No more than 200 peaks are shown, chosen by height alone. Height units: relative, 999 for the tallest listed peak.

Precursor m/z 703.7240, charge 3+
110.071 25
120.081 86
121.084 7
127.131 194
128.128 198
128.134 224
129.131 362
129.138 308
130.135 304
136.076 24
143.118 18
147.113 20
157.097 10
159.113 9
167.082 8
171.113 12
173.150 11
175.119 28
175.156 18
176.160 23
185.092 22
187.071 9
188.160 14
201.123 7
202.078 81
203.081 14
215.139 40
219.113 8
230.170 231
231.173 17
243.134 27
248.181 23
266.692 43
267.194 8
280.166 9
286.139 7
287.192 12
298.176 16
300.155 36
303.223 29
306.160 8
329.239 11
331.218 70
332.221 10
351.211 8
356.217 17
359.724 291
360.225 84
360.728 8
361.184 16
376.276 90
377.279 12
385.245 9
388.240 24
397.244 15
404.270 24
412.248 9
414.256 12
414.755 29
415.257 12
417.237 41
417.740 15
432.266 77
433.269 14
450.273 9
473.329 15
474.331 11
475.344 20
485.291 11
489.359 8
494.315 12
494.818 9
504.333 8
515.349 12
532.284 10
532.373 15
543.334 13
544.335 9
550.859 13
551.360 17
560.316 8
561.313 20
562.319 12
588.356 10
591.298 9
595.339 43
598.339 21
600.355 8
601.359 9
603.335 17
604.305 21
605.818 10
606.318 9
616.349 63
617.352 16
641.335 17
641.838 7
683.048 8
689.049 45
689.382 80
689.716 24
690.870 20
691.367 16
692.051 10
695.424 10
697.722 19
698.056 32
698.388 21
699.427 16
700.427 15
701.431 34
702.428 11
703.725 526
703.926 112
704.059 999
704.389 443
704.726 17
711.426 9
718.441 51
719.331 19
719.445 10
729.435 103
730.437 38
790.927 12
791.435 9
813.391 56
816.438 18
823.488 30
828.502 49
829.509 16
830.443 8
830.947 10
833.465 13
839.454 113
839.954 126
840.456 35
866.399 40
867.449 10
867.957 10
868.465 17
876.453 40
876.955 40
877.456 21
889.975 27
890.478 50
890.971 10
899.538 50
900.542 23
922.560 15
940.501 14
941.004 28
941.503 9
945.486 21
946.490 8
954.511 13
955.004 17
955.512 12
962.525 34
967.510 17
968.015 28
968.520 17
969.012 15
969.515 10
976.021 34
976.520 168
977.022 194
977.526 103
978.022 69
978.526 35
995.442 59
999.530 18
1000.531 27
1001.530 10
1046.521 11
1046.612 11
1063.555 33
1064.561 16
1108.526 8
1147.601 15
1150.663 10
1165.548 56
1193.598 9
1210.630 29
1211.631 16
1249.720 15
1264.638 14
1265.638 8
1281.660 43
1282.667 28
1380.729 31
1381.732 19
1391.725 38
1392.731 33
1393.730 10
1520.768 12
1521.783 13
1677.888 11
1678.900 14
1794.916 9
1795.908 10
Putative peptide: [TMT6plex]-TTPSIVAFTEDGERK[TMT6plex]
Chance of being right: 99%
Mods: a TMT 6/10/11-plex tag on the N-terminus and a TMT 6/10/11-plex tag on K15 | Formula: C87[13C]8H155N21[15N]2O30 | Theoretical neutral mass: 2108.1519 Da | Share of listed intensity explained: 71% | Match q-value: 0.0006 | Measured neutral mass: 2108.150 Da | Order not fixed by the main ion series: T9-E10, G12-E13
Annotation: 120.081 -> imm(F), 121.084 -> imm(F) M+1, 127.131 -> reporter, 128.128 -> reporter, 128.134 -> reporter, 129.131 -> reporter, 129.138 -> reporter, 130.135 -> reporter, 143.118 -> internal-VA-CO, 157.097 -> internal-PS-CO, 167.082 -> internal-PS-H2O, 171.113 -> internal-VA, 185.092 -> internal-PS, 187.071 -> internal-GE, 201.123 -> internal-SI, 219.113 -> internal-AF, 230.170 -> cleaved tag, 231.173 -> cleaved tag M+1, 266.692 -> y2++, 267.194 -> y2++ M+1, 280.166 -> internal-PSI-H2O, 286.139 -> internal-TPS, 298.176 -> internal-PSI, 303.223 -> a1, 331.218 -> b1, 332.221 -> b1 M+1, 351.211 -> y4-NH3++, 359.724 -> y4++, 360.225 -> y4++ M+1, 360.728 -> y4++ M+2, 376.276 -> y1, 377.279 -> y1 M+1, 397.244 -> internal-PSIV, 404.270 -> a2, 414.256 -> b2-H2O, 417.237 -> y5++, 417.740 -> y5++ M+1, 432.266 -> b2, 433.269 -> b2 M+1, 515.349 -> y2-NH3, 532.284 -> y7++, 532.373 -> y2, 588.356 -> a4, 598.339 -> b4-H2O, 605.818 -> y8++, 606.318 -> y8++ M+1, 616.349 -> b4, 617.352 -> b4 M+1, 641.335 -> y9++, 641.838 -> y9++ M+1, 690.870 -> y10++, 691.367 -> y10++ M+1, 697.722 -> precursor-H2O+++, 698.056 -> precursor-NH3+++, 698.388 -> precursor-NH3+++ M+1, 700.427 -> y4-H2O, 703.725 -> precursor+++, 704.059 -> precursor+++ M+1, 704.389 -> precursor+++ M+2, 704.726 -> precursor+++ M+3, 711.426 -> b5-H2O, 718.441 -> y4, 719.445 -> y4 M+1, 729.435 -> b5, 730.437 -> b5 M+1, 790.927 -> y12++, 791.435 -> y12++ M+1, 816.438 -> y5-NH3, 828.502 -> b6, 829.509 -> b6 M+1, 830.443 -> y13-H2O++, 830.947 -> y13-NH3++, 833.465 -> y5, 839.454 -> y13++, 839.954 -> y13++ M+1, 840.456 -> y13++ M+2, 867.449 -> b14++, 867.957 -> b14++ M+1, 868.465 -> b14++ M+2, 889.975 -> y14++, 890.478 -> y14++ M+1, 899.538 -> b7, 900.542 -> b7 M+1, 945.486 -> y6-NH3, 946.490 -> y6-NH3 M+1, 1046.612 -> b8, 1063.555 -> y7, 1064.561 -> y7 M+1, 1193.598 -> y8-NH3, 1210.630 -> y8, 1211.631 -> y8 M+1, 1264.638 -> y9-NH3, 1265.638 -> y9-NH3 M+1, 1281.660 -> y9, 1282.667 -> y9 M+1, 1380.729 -> y10, 1381.732 -> y10 M+1, 1391.725 -> b11, 1392.731 -> b11 M+1, 1393.730 -> b11 M+2, 1677.888 -> y13, 1678.900 -> y13 M+1

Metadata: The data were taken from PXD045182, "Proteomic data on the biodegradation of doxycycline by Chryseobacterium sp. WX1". In terms of species, the sample is from Chryseobacterium sp. P567. Conditions of this sample: strain: WX1; material: cells; time: 24 h; medium: doxycycline degradation medium. Proteins were proteolysed with trypsin. MS instrument: Orbitrap Exploris 480 | fragmentation: HCD.